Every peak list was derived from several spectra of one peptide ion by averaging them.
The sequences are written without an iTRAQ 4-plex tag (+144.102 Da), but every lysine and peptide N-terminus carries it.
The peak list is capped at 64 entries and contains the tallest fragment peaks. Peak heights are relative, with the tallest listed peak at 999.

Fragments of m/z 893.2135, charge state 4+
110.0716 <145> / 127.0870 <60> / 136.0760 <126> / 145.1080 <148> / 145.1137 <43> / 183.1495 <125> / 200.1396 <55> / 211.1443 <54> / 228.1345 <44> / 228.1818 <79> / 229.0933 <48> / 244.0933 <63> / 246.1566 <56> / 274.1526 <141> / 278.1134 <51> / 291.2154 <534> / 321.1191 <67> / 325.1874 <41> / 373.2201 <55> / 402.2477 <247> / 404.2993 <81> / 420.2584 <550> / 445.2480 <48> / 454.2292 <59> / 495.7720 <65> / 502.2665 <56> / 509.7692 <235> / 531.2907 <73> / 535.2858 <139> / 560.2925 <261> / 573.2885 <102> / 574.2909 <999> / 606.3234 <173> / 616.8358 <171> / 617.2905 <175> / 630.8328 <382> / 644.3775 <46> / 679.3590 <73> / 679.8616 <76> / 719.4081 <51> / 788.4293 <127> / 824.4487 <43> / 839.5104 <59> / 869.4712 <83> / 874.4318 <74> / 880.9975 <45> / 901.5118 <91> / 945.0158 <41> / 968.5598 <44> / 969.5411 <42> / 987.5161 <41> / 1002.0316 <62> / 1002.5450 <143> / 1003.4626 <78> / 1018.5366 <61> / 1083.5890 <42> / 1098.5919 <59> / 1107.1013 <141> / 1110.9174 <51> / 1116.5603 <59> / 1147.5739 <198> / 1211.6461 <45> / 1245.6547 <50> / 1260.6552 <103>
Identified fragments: 291.2154 [y1 +K] | 420.2584 [y2 +E] | 535.2858 [y3 +D] | 606.3234 [y4 +A] | 719.4081 [y5 +L] | 274.1526 [b1 +E] | 373.2201 [b2 +V] | 502.2665 [b3 +E] | 617.2905 [b4 +D] | 445.2480 [b5++ +K] | 1018.5366 [b6 +E] | 509.7692 [b6++] | 1147.5739 [b7 +E] | 574.2909 [b7++] | 1260.6552 [b8 +I] | 630.8328 [b8++] | 679.3590 [b9++ +P] | 402.2477 [y2-H2O] | 788.4293 [y6-H3PO4] | 901.5118 [y7-H3PO4] | 246.1566 [a1] | 183.1495 [internal IP-CO] | 200.1396 [internal IN-CO] | 211.1443 [internal IP] | 228.1345 [internal IN] | 244.0933 [internal NE] | 325.1874 [internal PIN] | 454.2292 [internal PINE] | 531.2907 [internal KEE] | 644.3775 [internal KEEI] | 839.5104 [internal PINELK] | 145.1080 [whole tag] | 679.8616 [b9++ iso1]
Proposed peptide: EVEDKEEIPINELKENQTIS(ph)LADEK
ID confidence: very strong
Modifications: phosphorylation on S20; Formula: C140[13C]12H254N35[15N]4O56P; Explained intensity: 69%; Bonds covered: 14 of 24; Order not fixed by the main ion series: I10-S20

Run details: Sample organism: Plasmodium falciparum. These are HCD spectra.